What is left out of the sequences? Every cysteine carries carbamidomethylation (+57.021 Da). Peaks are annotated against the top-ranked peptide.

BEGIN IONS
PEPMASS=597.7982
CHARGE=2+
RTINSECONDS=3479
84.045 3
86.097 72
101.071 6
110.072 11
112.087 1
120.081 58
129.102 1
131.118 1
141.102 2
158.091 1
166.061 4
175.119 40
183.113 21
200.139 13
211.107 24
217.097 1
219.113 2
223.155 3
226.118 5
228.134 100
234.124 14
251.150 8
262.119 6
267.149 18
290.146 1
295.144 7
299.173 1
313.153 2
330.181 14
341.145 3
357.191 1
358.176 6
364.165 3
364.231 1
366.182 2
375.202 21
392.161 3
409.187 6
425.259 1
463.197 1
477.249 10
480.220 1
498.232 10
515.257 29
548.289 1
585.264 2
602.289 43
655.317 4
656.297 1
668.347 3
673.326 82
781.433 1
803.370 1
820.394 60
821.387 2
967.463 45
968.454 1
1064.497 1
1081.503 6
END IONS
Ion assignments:
y1+: 175.12
y2+: 290.15
y4+: 515.26
y5+: 602.29
y6+: 673.33
y7+: 820.39
y8+: 967.46
y9+: 1081.50
b2+: 228.13
b3+: 375.20
y1-NH3+: 158.09
y4-NH3+: 498.23
y5-NH3+: 585.26
y6-H2O+: 655.32
y6-NH3+: 656.30
y7-NH3+: 803.37
b2-NH3+: 211.11
b3-H2O+: 357.19
b3-NH3+: 358.18
a2+: 200.14
internal FA: 219.11
internal PQ: 226.12
internal NF-CO: 234.12
internal NF: 262.12
internal FF-CO: 267.15
internal FF: 295.14
internal SPQ: 313.15
internal PQD: 341.15
internal FFA: 366.18
internal NFF: 409.19
internal NFFA: 480.22
Imm-Q-NH3: 84.05
Imm-L/I: 86.10
Imm-Q: 101.07
Imm-R-NH3: 112.09
Imm-F: 120.08
Candidate peptides:
1) LNFFASPQDR (0.99)
Mods: none | Theoretical neutral mass: 1193.5829 Da | Mass error: -0.9 ppm | Intensity explained: 88% | Precursor neutral mass: 1193.582 Da

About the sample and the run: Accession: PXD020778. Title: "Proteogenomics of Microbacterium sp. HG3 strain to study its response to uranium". Organism(s): Microbacterium sp. Recorded for this sample: strain: HG3. The digest was prepared with trypsin. Instrument = Q Exactive HF.